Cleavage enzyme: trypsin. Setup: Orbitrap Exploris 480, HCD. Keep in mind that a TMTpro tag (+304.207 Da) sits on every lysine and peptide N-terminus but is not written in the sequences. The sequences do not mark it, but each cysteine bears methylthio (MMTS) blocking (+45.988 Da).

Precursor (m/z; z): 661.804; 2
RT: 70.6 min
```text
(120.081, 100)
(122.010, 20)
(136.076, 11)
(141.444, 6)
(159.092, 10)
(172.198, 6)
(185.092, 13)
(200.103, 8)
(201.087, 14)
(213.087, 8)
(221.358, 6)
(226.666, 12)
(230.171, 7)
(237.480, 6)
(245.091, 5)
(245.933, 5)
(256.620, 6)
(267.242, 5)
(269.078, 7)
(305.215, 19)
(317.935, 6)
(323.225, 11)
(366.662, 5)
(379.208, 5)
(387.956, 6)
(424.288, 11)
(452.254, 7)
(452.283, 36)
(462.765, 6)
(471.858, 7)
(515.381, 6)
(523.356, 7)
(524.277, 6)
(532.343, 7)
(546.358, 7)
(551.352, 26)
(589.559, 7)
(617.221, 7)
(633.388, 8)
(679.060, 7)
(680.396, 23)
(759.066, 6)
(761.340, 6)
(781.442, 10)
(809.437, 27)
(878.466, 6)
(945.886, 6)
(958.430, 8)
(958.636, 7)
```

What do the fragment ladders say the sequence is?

A precursor at m/z 661.804 with charge 2+ means a neutral mass of 1321.593 Da.

Take a proton (1.007) as the start and read the b series from the N-terminus:
b1 452.283: +451.276 = F with the terminal +304.21
b2 551.352: +99.069 = V
b3 680.396: +129.044 = E
b4 809.437: +129.041 = E
b5 958.430: +148.993 = C(+45.99)
Final b -> MH+ less water: 346.16 = an unread stretch

These steps get as far as FVEEC[346.16], leaving the gaps open.

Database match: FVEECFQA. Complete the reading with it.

Gap 346.16 -> FQA (346.164)
Its calculated mass is 1321.601 Da, and the precursor gives 1321.593.

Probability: 95%
Annotation: 120.08 -> immonium F | 200.10 -> y2-H2O | 201.09 -> y2-NH3 | 305.22 -> whole tag | 424.29 -> a1 | 452.28 -> b1 | 523.36 -> a2 | 551.35 -> b2 | 680.40 -> b3 | 781.44 -> a4 | 809.44 -> b4 | 958.43 -> b5